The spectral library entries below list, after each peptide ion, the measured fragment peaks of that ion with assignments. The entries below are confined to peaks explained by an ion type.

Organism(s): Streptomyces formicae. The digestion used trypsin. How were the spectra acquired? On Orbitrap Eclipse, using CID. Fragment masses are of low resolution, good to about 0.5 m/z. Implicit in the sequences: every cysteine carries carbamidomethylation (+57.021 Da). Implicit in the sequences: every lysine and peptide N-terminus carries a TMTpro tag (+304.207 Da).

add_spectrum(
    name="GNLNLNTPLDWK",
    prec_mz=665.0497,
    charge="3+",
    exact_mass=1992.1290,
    data={451.3: (100, "y1"), 452.3: (29, "y1 iso1"), 481.7: (90, "y5^2"), 507.2: (14, "b7-18^2"), 516.3: (95, "b7^2"), 532.3: (20, "y6^2"), 589.6: (8, "y7^2"), 612.4: (12, "b9-18^2"), 621.9: (14, "b9^2"), 637.4: (64, "y2"), 638.2: (14, "y2 iso1"), 703.3: (17, "b4"), 752.4: (35, "y3"), 753.4: (17, "y3 iso1"), 772.4: (38, "b11^2"), 816.4: (22, "b5 or y11^2"), 865.5: (9, "y4"), 930.5: (22, "b6"), 931.4: (17, "b6 iso1"), 962.5: (54, "y5"), 1031.5: (59, "b7"), 1032.6: (48, "b7 iso1")}
)
Conf.: 99%

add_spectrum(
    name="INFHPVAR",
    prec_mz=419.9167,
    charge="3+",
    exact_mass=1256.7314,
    data={221.6: (6, "y4^2"), 290.1: (7, "y5^2"), 345.2: (3, "y3"), 363.7: (3, "y6^2"), 408.7: (36, "b4^2"), 442.3: (100, "y4"), 443.3: (42, "y4 iso1"), 532.3: (9, "b2"), 533.3: (3, "b2 iso1"), 542.4: (2, "b7^2"), 579.3: (4, "y5"), 580.2: (1, "y5 iso1"), 679.4: (35, "b3"), 816.5: (2, "b4")}
)
Conf.: 99%

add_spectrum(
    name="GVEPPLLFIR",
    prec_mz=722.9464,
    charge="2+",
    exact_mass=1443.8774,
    data={362.2: (10, "b1"), 461.3: (18, "b2"), 548.4: (66, "y4"), 549.3: (13, "y4 iso1"), 562.5: (9, "a3"), 590.3: (76, "b3"), 661.5: (12, "y5"), 687.3: (18, "b4"), 714.0: (25, "prec-18^2"), 855.5: (100, "y7"), 856.5: (19, "y7 iso1"), 897.5: (12, "b6"), 984.6: (26, "y8"), 1010.7: (18, "b7"), 1083.7: (12, "y9"), 1157.7: (10, "b8"), 1270.7: (9, "b9")}
)
Conf.: 99%

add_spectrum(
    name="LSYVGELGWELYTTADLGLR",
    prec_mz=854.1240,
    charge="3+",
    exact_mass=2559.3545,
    data={345.2: (37, "y3"), 458.3: (35, "y4"), 573.3: (100, "y5"), 574.3: (35, "y5 iso1"), 644.4: (60, "y6"), 645.4: (27, "y6 iso1"), 720.4: (73, "b10^2"), 767.5: (29, "b4 or b11-18^2"), 776.4: (53, "b11^2"), 846.5: (43, "y8"), 847.5: (18, "y8 iso1"), 858.4: (19, "b12^2"), 908.9: (72, "b13^2"), 953.6: (31, "b6"), 954.5: (17, "b6 iso1"), 1009.5: (55, "y9"), 1066.6: (32, "b7"), 1067.6: (18, "b7 iso1"), 1109.0: (74, "b17^2"), 1122.6: (25, "y10"), 1123.6: (64, "b8"), 1124.6: (34, "b8 iso1"), 1137.5: (66, "b18^2"), 1309.7: (21, "b9"), 1310.7: (13, "b9 iso1")}
)
Conf.: 99%